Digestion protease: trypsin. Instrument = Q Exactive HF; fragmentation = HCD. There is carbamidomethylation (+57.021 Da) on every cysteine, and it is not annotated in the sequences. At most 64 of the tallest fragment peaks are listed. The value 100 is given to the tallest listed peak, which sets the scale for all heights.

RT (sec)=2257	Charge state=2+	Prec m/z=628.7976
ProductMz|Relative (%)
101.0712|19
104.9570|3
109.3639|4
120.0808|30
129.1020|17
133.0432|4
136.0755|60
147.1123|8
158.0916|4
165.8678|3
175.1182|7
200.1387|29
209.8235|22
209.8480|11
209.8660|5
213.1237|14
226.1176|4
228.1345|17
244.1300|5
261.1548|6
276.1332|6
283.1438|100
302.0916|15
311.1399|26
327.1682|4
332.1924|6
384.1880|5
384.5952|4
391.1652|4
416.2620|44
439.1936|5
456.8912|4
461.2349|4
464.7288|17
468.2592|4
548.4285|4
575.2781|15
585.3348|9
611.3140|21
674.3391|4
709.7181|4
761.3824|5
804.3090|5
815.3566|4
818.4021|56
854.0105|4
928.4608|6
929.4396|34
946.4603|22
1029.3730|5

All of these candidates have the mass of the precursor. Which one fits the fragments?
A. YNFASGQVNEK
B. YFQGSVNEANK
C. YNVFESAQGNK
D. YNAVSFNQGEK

B; YFQGSVNEANK. Matched ions (b and y): 3 for A, 11 for B, 2 for C and 3 for D.

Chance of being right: 95%
Peaks accounted for:
m/z 147.1123: y1
m/z 261.1548: y2
m/z 332.1924: y3
m/z 461.2349: y4
m/z 575.2781: y5
m/z 674.3391: y6
m/z 761.3824: y7
m/z 818.4021: y8
m/z 946.4603: y9
m/z 311.1399: b2
m/z 439.1936: b3
m/z 129.1020: y1-H2O
m/z 244.1300: y2-NH3
m/z 928.4608: y9-H2O
m/z 929.4396: y9-NH3
m/z 464.7288: y9-H2O++
m/z 283.1438: a2
m/z 276.1332: FQ internal
m/z 101.0712: imm(Q)
m/z 120.0808: imm(F)
m/z 136.0755: imm(Y)